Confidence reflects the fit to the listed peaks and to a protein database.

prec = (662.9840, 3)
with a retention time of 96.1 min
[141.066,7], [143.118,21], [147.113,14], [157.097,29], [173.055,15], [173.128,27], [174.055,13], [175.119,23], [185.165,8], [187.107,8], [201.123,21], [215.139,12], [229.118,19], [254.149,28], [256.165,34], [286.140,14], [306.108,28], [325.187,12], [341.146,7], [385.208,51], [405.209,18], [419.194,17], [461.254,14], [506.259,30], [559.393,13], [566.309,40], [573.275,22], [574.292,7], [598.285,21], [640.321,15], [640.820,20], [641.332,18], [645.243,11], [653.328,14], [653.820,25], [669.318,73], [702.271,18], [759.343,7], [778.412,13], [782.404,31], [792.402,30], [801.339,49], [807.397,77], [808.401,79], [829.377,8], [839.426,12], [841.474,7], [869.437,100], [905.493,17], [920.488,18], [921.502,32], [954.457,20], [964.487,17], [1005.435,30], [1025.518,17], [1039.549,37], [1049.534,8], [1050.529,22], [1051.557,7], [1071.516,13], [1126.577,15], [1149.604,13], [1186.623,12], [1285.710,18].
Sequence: PNC(cam)C(cam)LGVFGLSLYTTER - near certain
Mods: carbamidomethylation on C3 and carbamidomethylation on C4
Theoretical neutral mass: 1985.9339 Da
Precursor mass error: -1.9 ppm
Share of listed intensity explained: 35%
Protein match: Transformer-2 protein homolog beta (TRA2B, P62995)
Location: 116-132
Species: Homo sapiens
Neutral mass: 1985.930 Da
Order taken from the database: P1-C3, C4-L5, T15-E16
Assigned peaks: y1 = 175.119, y3 = 405.209, y4 = 506.259, b5 = 645.243, y5 = 669.318, b6 = 702.271, y6 = 782.404, b7 = 801.339, y14^2+ = 808.401, y7 = 869.437, b9 = 1005.435, y9 = 1039.549, y10 = 1186.623

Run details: The sample analysed here came from Homo sapiens. The sample: strain: NB4; material: cells; medium: RPMI-1640; method: label-free nanoLC-MS/MS, Q Exactive, Top10 HCD. Fragmentation by HCD.